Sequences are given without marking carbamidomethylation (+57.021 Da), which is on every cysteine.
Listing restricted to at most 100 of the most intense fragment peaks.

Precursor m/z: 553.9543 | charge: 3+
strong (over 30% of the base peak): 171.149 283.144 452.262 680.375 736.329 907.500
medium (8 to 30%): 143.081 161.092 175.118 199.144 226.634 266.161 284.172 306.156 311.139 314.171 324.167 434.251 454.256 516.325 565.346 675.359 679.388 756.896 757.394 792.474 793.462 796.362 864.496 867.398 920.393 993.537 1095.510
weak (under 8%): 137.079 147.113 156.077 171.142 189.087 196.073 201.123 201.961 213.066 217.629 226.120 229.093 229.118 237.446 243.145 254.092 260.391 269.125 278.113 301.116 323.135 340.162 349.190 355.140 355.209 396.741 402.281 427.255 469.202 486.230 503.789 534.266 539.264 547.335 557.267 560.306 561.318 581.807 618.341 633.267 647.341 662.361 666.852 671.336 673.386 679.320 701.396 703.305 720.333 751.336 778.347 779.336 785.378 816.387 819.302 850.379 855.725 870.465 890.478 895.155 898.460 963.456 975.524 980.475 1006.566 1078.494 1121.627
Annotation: {"147.113": "y1", "284.172": "y2", "355.209": "y3", "452.262": "y4", "226.634": "y4 2+", "565.346": "y5", "680.375": "y6", "793.462": "y7", "864.496": "y8", "993.537": "y9", "1121.627": "y10", "561.318": "y10 2+", "618.341": "y11 2+", "675.359": "y12 2+", "756.896": "y13 2+", "311.139": "b2", "796.362": "b6", "867.398": "b7", "980.475": "b8", "1095.510": "b9", "266.161": "y2-H2O", "434.251": "y4-H2O", "662.361": "y6-H2O", "975.524": "y9-H2O", "666.852": "y12-NH3 2+", "778.347": "b6-H2O", "779.336": "b6-NH3", "850.379": "b7-NH3", "963.456": "b8-NH3", "283.144": "a2", "201.123": "LD-CO internal", "229.093": "NN internal", "229.118": "LD internal", "243.145": "NK internal", "278.113": "YN internal", "306.156": "PAH internal", "314.171": "EAL internal", "486.230": "NNKE internal", "757.394": "y13 2+ 13C"}
Putative peptide: FYNNKEALDIPAHK
Confidence: 99%
Mass error: -0.4 ppm | Backbone bonds with an ion: 13 of 13 | Protein's organism: Flavobacterium johnsoniae | Measured neutral mass: 1658.841 Da

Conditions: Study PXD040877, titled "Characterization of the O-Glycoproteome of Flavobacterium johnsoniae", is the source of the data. The specimen is from Flavobacterium johnsoniae UW101. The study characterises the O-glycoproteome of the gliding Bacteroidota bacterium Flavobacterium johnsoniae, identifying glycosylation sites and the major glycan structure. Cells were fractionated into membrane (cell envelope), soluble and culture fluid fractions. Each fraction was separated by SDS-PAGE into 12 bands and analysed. Sample conditions: strain: UW101; extract: SDS-PAGE gel bands, trypsin digest. Enzymatic digestion was performed using trypsin. Instrument | Orbitrap Fusion Lumos.